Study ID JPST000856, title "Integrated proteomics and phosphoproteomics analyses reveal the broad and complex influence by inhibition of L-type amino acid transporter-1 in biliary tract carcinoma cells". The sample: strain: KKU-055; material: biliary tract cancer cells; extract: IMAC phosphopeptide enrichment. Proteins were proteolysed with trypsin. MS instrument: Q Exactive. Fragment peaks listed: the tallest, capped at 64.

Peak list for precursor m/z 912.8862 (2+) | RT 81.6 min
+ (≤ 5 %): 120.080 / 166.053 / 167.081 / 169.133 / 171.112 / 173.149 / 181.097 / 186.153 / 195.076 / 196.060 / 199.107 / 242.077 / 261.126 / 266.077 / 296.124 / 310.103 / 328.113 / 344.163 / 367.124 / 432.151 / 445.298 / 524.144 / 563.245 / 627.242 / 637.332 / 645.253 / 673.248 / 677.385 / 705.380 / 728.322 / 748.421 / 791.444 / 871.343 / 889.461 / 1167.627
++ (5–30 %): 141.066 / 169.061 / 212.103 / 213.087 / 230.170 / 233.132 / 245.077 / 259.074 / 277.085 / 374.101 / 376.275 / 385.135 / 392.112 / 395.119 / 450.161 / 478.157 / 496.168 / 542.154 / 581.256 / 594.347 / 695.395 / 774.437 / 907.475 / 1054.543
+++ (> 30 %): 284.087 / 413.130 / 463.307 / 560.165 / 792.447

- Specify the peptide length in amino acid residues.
  The peptide has 13 residues.

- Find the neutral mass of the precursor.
  Applying (m/z − 1.00728) × 2 yields 1823.758 Da.

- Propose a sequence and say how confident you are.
  [Acetyl]-S[Phospho]GDEM[Oxidation]IFDPTMSK[TMT6plex] (confidence 99%)

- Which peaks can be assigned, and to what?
  imm(F) at 120.080, b2-H3PO4 at 169.061, internal-PT-CO at 171.112, internal-PT-H2O at 181.097, internal-PT at 199.107, internal-DP at 213.087, whole tag at 230.170, internal-M[Oxidation]I-CO at 233.132, internal-DE at 245.077, internal-EM[Oxidation]-H2O at 259.074, internal-M[Oxidation]I at 261.126, internal-EM[Oxidation] at 277.085, b3-H3PO4 at 284.087, internal-DEM[Oxidation]-H2O at 374.101, y1 at 376.275, internal-DEM[Oxidation] at 392.112, b4-H3PO4 at 413.130, y2-H2O at 445.298, y2 at 463.307, b5-H3PO4 at 560.165, y3 at 594.347, b6-H3PO4 at 673.248, y4-H2O at 677.385, y4 at 695.395, y5-H2O at 774.437, y5 at 792.447, y6-H2O at 889.461, y6 at 907.475, y7 at 1054.543, y8 at 1167.627

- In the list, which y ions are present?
  y1, y2, y3, y4, y5, y6, y7 and y8.

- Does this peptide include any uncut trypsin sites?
  No, none.

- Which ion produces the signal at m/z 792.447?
  m/z 792.447, ion y5, the last 5 residues (PTMSK), charge 1+.